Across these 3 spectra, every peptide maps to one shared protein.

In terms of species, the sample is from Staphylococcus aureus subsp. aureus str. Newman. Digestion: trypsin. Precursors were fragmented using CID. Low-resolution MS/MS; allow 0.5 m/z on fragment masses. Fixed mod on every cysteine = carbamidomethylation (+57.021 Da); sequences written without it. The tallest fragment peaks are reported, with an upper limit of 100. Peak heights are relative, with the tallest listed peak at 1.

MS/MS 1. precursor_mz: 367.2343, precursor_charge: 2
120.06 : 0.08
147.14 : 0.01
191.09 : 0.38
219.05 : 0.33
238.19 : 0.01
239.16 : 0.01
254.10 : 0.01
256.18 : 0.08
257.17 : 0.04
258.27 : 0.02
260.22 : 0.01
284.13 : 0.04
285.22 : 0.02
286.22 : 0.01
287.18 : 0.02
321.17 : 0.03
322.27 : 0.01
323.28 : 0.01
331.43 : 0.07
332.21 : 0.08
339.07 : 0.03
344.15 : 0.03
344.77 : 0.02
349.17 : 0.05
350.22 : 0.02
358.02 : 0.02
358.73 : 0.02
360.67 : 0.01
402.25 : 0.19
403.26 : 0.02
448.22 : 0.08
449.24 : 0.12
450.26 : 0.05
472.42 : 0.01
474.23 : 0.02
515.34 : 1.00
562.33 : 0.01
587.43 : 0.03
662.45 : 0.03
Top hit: AFIAAIK (0.99)
Marked peaks: {"imm(F)": 120.06, "y1+": 147.14, "a2+": 191.09, "b2+": 219.05, "y2+": 260.22, "b3+": 332.21, "y4+": 402.25, "y5+": 515.34, "b6+": 587.43, "y6+": 662.45}

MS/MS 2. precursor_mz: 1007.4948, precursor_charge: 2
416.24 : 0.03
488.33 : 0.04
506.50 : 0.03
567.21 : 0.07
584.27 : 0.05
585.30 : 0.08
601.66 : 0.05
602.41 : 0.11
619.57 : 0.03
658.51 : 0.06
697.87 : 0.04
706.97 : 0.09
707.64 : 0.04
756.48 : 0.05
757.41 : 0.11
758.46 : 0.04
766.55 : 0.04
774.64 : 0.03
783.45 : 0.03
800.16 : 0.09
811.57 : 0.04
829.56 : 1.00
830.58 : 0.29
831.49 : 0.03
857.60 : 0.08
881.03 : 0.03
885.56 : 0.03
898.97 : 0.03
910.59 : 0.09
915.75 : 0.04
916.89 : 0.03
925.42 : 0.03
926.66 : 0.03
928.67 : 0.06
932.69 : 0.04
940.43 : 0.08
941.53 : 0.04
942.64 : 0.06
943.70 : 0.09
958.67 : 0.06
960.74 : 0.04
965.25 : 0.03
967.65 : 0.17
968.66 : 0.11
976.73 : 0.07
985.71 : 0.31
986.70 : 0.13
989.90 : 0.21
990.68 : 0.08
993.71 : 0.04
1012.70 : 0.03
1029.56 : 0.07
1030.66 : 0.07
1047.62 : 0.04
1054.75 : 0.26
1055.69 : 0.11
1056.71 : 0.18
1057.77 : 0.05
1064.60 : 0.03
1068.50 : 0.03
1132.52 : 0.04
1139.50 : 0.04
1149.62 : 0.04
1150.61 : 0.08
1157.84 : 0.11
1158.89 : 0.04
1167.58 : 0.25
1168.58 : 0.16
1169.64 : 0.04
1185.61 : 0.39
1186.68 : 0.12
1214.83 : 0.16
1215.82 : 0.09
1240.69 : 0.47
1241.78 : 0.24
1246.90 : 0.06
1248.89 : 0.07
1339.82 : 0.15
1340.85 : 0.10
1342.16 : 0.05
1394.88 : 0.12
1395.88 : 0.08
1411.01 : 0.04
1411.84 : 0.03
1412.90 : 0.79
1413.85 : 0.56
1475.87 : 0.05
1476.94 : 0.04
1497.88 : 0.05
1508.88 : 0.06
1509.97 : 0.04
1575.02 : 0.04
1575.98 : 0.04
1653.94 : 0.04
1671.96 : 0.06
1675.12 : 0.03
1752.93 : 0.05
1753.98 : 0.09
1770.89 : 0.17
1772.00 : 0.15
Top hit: ANDDGEPTGTAGVPMLDILK (0.99)
Marked peaks: {"b4+": 416.24, "y4+": 488.33, "b6-H2O+": 584.27, "b6-NH3+": 585.30, "b6+": 602.41, "y13++": 658.51, "y14++": 706.97, "b8-NH3+": 783.45, "y16++": 800.16, "y7-H2O+": 811.57, "y7+": 829.56, "y7+ 13C": 830.58, "y8-H2O+": 910.59, "y8+": 928.67, "b10-H2O+": 940.43, "y9-H2O+": 967.65, "y9+": 985.71, "y9+ 13C": 986.70, "b11+": 1029.56, "y10+": 1056.71, "y10+ 13C": 1057.77, "b12-H2O+": 1068.50, "y11+": 1157.84, "y11+ 13C": 1158.89, "b13-H2O+": 1167.58, "b13+": 1185.61, "b13+ 13C": 1186.68, "y12+": 1214.83, "y12+ 13C": 1215.82, "y14-H2O+": 1394.88, "y14+": 1412.90, "y14+ 13C": 1413.85, "b16-H2O+": 1508.88, "b16-H2O+ 13C": 1509.97}

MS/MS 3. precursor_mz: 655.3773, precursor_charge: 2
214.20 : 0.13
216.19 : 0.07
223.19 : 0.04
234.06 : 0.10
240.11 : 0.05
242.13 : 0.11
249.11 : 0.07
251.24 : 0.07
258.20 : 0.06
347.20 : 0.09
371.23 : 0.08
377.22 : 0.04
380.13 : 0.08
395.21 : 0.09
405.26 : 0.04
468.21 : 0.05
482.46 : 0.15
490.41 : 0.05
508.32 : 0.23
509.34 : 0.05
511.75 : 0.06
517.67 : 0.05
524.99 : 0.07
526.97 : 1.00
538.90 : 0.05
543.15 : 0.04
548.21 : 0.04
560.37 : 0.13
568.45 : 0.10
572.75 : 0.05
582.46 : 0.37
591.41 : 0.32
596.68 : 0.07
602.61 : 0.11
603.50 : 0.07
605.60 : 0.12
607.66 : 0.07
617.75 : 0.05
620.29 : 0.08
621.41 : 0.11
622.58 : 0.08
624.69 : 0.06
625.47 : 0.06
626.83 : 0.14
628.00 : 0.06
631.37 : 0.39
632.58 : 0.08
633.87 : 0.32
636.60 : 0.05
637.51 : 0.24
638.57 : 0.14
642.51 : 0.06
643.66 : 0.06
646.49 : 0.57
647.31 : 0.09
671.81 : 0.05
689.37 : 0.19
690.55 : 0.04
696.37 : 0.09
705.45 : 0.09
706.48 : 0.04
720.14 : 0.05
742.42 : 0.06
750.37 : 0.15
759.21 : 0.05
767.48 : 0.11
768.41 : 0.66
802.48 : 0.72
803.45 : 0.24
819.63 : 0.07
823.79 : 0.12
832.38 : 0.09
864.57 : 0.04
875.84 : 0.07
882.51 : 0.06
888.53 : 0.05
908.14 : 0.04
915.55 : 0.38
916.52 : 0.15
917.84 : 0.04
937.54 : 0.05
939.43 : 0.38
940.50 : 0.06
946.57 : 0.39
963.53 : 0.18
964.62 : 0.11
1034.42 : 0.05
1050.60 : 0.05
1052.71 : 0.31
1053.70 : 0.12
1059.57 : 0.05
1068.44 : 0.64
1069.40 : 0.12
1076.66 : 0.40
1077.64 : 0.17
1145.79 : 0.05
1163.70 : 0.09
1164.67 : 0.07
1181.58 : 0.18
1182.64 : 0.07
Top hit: KEHIIENVISK (0.99)
Marked peaks: {"y2-H2O+": 216.19, "y2+": 234.06, "b2-H2O+": 240.11, "b2+": 258.20, "y3+": 347.20, "b3-H2O+": 377.22, "b3+": 395.21, "b8++": 482.46, "b4-H2O+": 490.41, "b4+": 508.32, "b4+ 13C": 509.34, "y9++": 526.97, "y5+": 560.37, "b10++ or y10-H2O++": 582.46, "y10++": 591.41, "b5+": 621.41, "precursor-H2O++": 646.49, "y6+": 689.37, "y6+ 13C": 690.55, "b6+": 750.37, "y7+": 802.48, "y7+ 13C": 803.45, "b7+": 864.57, "y8+": 915.55, "y8+ 13C": 916.52, "b8+": 963.53, "b8+ 13C": 964.62, "y9+": 1052.71, "y9+ 13C": 1053.70, "b9-NH3+": 1059.57, "b9+": 1076.66, "b9+ 13C": 1077.64, "b10+": 1163.70, "y10+": 1181.58, "y10+ 13C": 1182.64}

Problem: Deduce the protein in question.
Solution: Uncharacterized protein (NWMN_0717, A0A0H3KF48).

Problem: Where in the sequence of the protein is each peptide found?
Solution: KEHIIENVISK (10-20), AFIAAIK (38-44), ANDDGEPTGTAGVPMLDILK (68-87).

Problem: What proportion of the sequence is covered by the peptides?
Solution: 38 of 213 residues, which is 18%.